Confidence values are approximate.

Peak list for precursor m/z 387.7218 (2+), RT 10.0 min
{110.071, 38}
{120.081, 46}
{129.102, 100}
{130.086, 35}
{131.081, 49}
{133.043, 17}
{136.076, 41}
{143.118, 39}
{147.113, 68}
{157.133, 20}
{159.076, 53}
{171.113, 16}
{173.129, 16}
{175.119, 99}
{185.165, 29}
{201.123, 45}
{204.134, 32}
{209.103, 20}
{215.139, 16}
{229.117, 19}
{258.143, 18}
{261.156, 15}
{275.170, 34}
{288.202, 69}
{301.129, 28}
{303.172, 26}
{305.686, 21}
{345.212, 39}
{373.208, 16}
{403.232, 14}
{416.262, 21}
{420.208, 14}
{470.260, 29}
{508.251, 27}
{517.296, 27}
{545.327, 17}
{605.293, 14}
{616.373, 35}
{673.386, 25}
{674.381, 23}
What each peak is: 147.113 [y1], 204.134 [y2], 275.170 [y3], 517.296 [y5], 673.386 [y7], 159.076 [b2], 258.143 [b3], 129.102 [y1-H2O], 130.086 [y1-NH3], 131.081 [a2]
Best match: TGVEIAGK
Assignment confidence: very strong
Mods: none; Molecular formula: C33H59N9O12; Precursor error: +0.9 ppm; Share of listed intensity explained: 34%; Backbone bonds with an ion: 6 of 7; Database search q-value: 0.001; Precursor neutral mass: 773.429 Da

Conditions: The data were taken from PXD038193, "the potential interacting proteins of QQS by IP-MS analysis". The sample derives from Arabidopsis thaliana. Recorded for this sample: material: anthers; time: flower stage 12-15; genotype: QQS overexpression (35S:QQS-Flag); extract: anti-FLAG immunoprecipitation. Digested with trypsin. Instrument: LTQ; fragmentation: HCD.